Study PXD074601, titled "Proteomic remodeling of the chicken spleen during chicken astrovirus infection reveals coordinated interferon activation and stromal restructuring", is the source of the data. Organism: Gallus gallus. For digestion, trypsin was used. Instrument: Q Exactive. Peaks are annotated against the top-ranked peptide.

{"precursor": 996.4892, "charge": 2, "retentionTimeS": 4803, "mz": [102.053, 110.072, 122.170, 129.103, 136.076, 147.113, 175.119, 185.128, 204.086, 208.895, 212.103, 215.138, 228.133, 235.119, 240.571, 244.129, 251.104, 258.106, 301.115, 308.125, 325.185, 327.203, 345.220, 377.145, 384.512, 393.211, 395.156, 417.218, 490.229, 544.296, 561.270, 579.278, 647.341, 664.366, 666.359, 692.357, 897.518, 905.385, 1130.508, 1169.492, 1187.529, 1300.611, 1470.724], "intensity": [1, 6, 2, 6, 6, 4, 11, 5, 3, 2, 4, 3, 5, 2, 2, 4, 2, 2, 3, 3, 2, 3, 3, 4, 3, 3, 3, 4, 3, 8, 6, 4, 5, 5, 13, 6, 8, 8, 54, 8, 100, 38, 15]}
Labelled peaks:
m/z 175.119: y1 +R
m/z 417.218: y3 +NQ
m/z 905.385: y7
m/z 1130.508: y10 +PGA
m/z 1187.529: y11 +G
m/z 1300.611: y12 +L
m/z 1470.724: y14 +GL
m/z 185.128: b2 +LA
m/z 579.278: b6
m/z 692.357: b7 +L
m/z 561.270: b6-18
m/z 664.366: a7
m/z 212.103: internal GPG
m/z 251.104: internal SY
m/z 308.125: internal SYG
m/z 325.185: internal LGPG
m/z 395.156: internal SSYG
m/z 136.076: imm(Y)
Best hit: LASSYGLLGPGATEEENQR
Conf.: firm, 99%
Theoretical neutral mass: 1990.9596 Da
Precursor error: +2.1 ppm
Bonds covered: 9 of 18
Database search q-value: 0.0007
Source protein: Peroxisomal N(1)-acetyl-spermine/spermidine oxidase (PAOX, A0A8V0ZQU7)
Taxon: Gallus gallus
Neutral mass: 1990.964 Da